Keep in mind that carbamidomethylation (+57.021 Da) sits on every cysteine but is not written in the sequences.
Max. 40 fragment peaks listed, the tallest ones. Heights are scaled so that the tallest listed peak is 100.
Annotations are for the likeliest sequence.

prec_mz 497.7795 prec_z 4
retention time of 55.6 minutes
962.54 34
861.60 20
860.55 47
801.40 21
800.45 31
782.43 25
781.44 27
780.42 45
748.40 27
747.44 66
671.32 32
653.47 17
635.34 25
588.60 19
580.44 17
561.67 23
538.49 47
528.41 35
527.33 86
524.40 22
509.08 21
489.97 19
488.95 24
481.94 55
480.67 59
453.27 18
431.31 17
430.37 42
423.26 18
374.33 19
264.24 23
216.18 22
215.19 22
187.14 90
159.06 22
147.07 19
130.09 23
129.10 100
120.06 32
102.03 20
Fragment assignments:
m/z 147.07: y(1)+
m/z 430.37: y(3)+
m/z 527.33: y(4)+
m/z 264.24: y(4)++
m/z 671.32: y(6)+
m/z 800.45: y(7)+
m/z 216.18: b(2)+
m/z 962.54: b(9)+
m/z 481.94: b(9)++
m/z 538.49: b(10)++
m/z 780.42: b(15)++
m/z 129.10: y(1)-H2O+
m/z 653.47: y(6)-H2O+
m/z 159.06: imm W
m/z 431.31: y(3)+ 13C
m/z 528.41: y(4)+ 13C
Suggested sequence: SKPARVPPELLEGSPPWK
Certainty: 90%
Also possible: -
Formula: C92H146N24O25
Monoisotopic mass: 1987.0891 Da
Precursor mass error: -0.1 ppm
Bond coverage: 8 of 17
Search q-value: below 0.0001
Protein: Microtubule-associated protein (Map4, A0A0G2JFH2)
Species: Mus musculus
Precursor neutral mass: 1987.089 Da
Residues whose order the peaks leave open: S1-K2, P3-E9, G13-S14, P16-W17

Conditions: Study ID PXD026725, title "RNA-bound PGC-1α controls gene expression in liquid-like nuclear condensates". Sample from Mus musculus. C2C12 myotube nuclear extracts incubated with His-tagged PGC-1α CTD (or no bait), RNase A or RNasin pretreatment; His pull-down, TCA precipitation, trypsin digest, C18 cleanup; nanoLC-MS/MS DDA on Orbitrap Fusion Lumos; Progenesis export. The digesting enzyme was trypsin. Low-resolution MS/MS; allow 0.5 m/z on fragment masses.